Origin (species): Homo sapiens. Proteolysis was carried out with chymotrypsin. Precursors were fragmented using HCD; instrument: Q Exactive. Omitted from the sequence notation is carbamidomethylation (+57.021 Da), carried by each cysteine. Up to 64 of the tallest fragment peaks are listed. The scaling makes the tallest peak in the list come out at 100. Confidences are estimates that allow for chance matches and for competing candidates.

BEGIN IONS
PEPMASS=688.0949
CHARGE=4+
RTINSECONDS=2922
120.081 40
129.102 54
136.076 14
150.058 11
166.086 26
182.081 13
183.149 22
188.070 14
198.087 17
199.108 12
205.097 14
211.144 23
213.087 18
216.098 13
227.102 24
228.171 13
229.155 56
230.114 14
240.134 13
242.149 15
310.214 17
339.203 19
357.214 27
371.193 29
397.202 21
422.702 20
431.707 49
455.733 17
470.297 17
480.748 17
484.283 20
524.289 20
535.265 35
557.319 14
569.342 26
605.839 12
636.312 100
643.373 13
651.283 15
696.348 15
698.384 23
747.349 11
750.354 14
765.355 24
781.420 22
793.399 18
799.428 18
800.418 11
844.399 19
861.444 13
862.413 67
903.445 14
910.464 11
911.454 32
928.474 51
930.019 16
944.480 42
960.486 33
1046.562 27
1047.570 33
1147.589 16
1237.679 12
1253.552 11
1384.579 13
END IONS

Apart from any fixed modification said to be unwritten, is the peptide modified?
Negative.

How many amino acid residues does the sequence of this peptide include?
23 residues in total.

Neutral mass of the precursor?
It is 2748.350 Da, since (m/z − 1.00728) × 4 gives that value.

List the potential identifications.
KQLQAETEPIVKMFEDPETTRQM
P(correct): 99%

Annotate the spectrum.
150.058 y1 | 535.265 y4 | 636.312 y5 | 765.355 y6 | 862.413 y7 | 431.707 y7++ | 1253.552 y10 | 1384.579 y11 | 911.454 y15++ | 569.342 b5 | 698.384 b6 | 799.428 b7 | 928.474 b8 | 1237.679 b11 | 944.480 b16++ | 747.349 y6-H2O | 844.399 y7-H2O | 422.702 y7-H2O++ | 240.134 b2-NH3 | 120.081 b2-H2O++ | 781.420 b7-H2O | 910.464 b8-H2O | 455.733 b8-H2O++ | 183.149 int PI-CO | 199.108 int EP-CO | 211.144 int PI | 213.087 int DP | 227.102 int EP | 228.171 int VK | 242.149 int QL | 310.214 int PIV

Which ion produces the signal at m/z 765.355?
At m/z 765.355: y6, corresponding to the last 6 residues (ETTRQM), charge 1+.

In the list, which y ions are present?
y1, y4, y5, y6, y7, y10, y11 and y15.